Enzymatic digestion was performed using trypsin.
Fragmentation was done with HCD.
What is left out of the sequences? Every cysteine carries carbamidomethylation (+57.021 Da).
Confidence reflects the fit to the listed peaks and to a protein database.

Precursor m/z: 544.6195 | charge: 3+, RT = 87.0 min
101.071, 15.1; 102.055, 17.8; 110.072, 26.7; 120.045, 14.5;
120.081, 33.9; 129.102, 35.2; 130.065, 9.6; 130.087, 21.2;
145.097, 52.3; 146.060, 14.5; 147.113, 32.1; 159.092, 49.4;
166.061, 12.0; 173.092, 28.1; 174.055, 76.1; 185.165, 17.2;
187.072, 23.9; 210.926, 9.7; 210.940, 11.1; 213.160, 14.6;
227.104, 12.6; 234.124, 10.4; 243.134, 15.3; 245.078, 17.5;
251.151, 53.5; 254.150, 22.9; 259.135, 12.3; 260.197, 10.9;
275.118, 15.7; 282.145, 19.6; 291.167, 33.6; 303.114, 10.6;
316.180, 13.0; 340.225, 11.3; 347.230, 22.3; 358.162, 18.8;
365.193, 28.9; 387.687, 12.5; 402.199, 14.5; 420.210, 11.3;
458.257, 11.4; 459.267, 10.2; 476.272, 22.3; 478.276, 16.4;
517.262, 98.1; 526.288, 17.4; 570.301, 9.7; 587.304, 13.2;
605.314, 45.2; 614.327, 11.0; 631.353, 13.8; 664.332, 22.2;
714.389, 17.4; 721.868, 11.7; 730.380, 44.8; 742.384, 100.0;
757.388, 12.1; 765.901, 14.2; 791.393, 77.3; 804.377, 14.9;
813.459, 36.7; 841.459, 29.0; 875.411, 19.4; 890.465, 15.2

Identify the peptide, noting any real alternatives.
{"TAIRN[Deamidated]GQVWEESLK": "high, 98%"}

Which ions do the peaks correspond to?
101.07  imm. Q
102.06  imm. E
129.10  y1-H2O
130.09  y1-NH3
145.10  a2
147.11  y1
159.09  imm. W
173.09  b2
260.20  y2
347.23  y3
387.69  y6-NH3++
458.26  y4-H2O
476.27  y4
587.30  y5-H2O
605.31  y5
614.33  b6
714.39  a7
721.87  y12-NH3++
730.38  y12++
742.38  b7
757.39  y13-NH3++
765.90  y13++
791.39  y6
813.46  a8
841.46  b8
890.47  y7

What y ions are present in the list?
y1, y2, y3, y4, y5, y6, y7, y12 and y13.

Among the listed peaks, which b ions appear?
b2, b6, b7 and b8.

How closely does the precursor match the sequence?
Since the calculated m/z is 544.6178, the error works out to +3.2 ppm.